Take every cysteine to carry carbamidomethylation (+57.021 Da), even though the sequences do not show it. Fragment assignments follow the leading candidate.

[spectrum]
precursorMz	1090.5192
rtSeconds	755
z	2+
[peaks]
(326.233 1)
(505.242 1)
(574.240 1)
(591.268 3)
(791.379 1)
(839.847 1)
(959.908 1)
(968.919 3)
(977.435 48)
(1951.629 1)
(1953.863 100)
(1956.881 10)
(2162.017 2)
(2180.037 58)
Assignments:
y5 591.268
y7 791.379
y18 1953.863
y18^2 977.435
y5-NH3 574.240
y18-NH3^2 968.919
precursor 2180.037
Assignment: IIPPQTDEGSYSTSISNENK (0.60)
Observed mass: 2179.024 Da

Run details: Organism(s): Saccharomyces cerevisiae. Sample details: strain: BY4741; material: isolated vacuoles; genotype: vps35 deletion; time: stationary phase. Cleaved with trypsin. Instrument: timsTOF Pro.